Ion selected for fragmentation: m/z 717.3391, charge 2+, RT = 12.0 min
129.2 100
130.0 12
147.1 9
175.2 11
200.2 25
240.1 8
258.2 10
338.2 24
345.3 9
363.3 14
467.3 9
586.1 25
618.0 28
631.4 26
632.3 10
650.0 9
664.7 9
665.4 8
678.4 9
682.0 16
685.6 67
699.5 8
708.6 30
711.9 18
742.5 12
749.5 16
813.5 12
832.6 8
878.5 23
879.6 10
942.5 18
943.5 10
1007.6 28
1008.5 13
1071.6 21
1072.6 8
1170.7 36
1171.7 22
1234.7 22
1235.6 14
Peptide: AKYEEAM(+15.99)KEYR - 99%
Molecular formula: C62H96N16O21S | Calculated monoisotopic mass: 1432.6657 Da | Share of listed intensity explained: 37% | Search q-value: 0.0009 | Residues the ladder does not order: M7-K8
Peak annotations: [(175.2, "y(1)"), (200.2, "b(2)"), (338.2, "y(2)"), (345.3, "b(3)-18"), (363.3, "b(3)"), (467.3, "y(3)"), (618.0, "y(9)^2+"), (682.0, "y(10)^2+"), (708.6, "prec-18^2+"), (742.5, "y(5)"), (813.5, "y(6)"), (942.5, "y(7)"), (943.5, "y(7) 13C"), (1071.6, "y(8)"), (1072.6, "y(8) 13C"), (1234.7, "y(9)"), (1235.6, "y(9) 13C")]

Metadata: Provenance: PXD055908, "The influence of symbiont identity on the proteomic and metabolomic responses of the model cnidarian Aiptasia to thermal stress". Sample: Exaiptasia diaphana. The sample: material: host tissue fraction (symbionts removed). Proteolysis was carried out with trypsin. Note that the data were acquired on Orbitrap Fusion Lumos with HCD fragmentation. Fragment tolerance: 0.5 m/z.